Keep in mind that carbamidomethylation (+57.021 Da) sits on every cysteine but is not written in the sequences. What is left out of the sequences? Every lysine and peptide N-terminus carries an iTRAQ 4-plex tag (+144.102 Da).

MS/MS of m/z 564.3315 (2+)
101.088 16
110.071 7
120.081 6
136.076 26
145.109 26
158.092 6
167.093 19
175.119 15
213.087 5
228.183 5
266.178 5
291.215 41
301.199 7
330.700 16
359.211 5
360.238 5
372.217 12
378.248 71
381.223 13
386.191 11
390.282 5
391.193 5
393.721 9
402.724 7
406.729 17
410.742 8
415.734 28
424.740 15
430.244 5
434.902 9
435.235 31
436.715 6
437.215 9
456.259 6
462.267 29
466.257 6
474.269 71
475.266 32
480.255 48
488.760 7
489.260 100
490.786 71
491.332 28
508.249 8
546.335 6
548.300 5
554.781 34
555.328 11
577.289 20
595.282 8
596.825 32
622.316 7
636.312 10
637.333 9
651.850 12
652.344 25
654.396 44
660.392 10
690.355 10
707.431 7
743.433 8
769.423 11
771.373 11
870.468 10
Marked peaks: {"136.08": "immonium Y", "145.11": "intact tag", "291.22": "y1", "360.24": "y2-H2O", "378.25": "y2", "456.26": "b3-H2O", "474.27": "b3", "491.33": "y3", "555.33": "precursor-H2O^2", "637.33": "b4", "654.40": "y4", "769.42": "y5", "870.47": "y6"}
Top candidate: LTDYISK (confident)
Mods: only the fixed ones | Formula: C46[13C]6H86N10[15N]2O15 | Bond coverage: 6 of 6 | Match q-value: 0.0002 | Organism: Homo sapiens | Measured neutral mass: 1126.648 Da | Order taken from the database: none

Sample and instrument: Derived from Homo sapiens. Sample details: material: brain vessel tissue; groups in itraq mix: control and three intracranial aneurysm subgroups (pooled). Cleaved with trypsin. The instrument in this experiment was LTQ Orbitrap; ions were fragmented by HCD.